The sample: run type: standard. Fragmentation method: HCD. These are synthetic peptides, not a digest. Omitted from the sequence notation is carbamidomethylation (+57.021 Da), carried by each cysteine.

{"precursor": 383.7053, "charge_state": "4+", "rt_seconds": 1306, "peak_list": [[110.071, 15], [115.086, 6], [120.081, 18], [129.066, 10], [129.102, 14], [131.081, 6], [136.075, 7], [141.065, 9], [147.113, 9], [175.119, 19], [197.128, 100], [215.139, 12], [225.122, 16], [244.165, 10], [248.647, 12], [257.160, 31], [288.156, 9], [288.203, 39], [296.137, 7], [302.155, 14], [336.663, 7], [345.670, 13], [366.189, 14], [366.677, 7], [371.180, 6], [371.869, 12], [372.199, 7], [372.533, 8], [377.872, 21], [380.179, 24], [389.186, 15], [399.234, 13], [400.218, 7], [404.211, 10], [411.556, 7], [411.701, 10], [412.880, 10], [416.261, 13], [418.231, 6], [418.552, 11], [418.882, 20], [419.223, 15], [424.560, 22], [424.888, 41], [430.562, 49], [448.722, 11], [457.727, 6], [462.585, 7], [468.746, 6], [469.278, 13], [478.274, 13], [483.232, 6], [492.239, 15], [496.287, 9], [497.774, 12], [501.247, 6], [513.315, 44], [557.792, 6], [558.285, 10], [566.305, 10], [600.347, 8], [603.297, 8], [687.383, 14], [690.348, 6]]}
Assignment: ELGTHLGHSSPQIR
Reliability: 0.99
Chemical formula: C65H106N22O21 | Explained intensity: 40% | Backbone bonds with an ion: 10 of 13 | Order not fixed by the main ion series: E1-L2, L6-H8
Matched peaks:
110.071  Imm-H
175.119  y1
215.139  a2
225.122  b2-H2O
248.647  y4-NH3++
257.160  y4++
288.203  y2
296.137  int GTH
377.872  y10+++
399.234  y3-NH3
404.211  y7-NH3++
411.556  y11+++
416.261  y3
430.562  y12+++
457.727  b9-H2O++
496.287  y4-NH3
497.774  y9++
501.247  b10-H2O++
513.315  y4
557.792  y10-NH3++
566.305  y10++
600.347  y5
687.383  y6